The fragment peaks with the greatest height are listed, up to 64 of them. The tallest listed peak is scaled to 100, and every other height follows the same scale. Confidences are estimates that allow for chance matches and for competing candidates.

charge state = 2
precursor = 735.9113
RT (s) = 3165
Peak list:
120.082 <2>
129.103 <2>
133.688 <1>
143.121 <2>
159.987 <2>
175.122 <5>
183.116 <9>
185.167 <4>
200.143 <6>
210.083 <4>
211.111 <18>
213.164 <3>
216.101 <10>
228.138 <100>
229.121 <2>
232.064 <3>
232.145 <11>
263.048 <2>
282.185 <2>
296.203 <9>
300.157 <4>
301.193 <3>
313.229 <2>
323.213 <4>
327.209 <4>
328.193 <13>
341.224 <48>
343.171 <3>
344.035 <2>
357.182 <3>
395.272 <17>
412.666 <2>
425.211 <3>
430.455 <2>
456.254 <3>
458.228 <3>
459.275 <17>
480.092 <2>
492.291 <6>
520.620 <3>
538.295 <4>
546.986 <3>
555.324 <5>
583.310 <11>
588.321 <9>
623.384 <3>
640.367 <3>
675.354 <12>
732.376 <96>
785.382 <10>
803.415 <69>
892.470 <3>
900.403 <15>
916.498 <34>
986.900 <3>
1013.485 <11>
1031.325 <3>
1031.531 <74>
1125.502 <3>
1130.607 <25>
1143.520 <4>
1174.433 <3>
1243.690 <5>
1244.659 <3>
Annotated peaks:
m/z 228.138: b2
m/z 1031.531: y10
m/z 341.224: b3
m/z 1130.607: y11
m/z 211.111: b2-NH3
m/z 200.143: a2
m/z 555.324: b5
m/z 1243.690: y12
m/z 538.295: b5-NH3
m/z 323.213: b3-H2O
m/z 300.157: int. DLA
m/z 313.229: a3
m/z 129.103: y1-H2O
Candidate sequences:
* LNLVDLAGSERVGK (85%)
Calculated mass: 1469.8202 Da; Bond coverage: 4 of 13; Protein match: Kinesin-like protein KIFC3 (KIFC3, Q9BVG8); Organism: Homo sapiens

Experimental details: Material from Homo sapiens was analysed. The digesting enzyme was trypsin. Ions fragmented via HCD.